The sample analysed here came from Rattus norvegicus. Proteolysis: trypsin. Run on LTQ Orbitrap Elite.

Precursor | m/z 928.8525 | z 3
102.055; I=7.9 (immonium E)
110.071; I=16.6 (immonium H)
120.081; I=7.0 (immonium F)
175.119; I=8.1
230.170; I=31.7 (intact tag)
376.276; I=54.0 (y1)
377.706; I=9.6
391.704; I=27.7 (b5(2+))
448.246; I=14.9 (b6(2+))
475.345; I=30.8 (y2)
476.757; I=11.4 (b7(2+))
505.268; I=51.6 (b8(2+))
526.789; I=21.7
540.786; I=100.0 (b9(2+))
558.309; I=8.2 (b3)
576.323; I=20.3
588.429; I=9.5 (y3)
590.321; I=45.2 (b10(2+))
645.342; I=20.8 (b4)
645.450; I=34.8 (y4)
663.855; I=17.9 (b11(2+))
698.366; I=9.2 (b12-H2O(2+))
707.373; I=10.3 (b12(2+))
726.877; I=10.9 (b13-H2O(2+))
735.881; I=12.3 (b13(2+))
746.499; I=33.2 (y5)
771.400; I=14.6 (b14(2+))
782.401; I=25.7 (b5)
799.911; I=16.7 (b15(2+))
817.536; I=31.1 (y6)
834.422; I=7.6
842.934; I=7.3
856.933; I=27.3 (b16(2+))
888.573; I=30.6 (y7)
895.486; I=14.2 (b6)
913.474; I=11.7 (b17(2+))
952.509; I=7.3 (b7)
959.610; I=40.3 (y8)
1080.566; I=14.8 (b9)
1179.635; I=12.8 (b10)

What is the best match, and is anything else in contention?
[TMT6plex]-EQASHLGGAVFSGAGNIAAATGLVK[TMT6plex] [0.99]

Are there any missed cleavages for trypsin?
Count: 0.

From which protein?
Beta-synuclein (Sncb, Q63754), residues 61 to 85.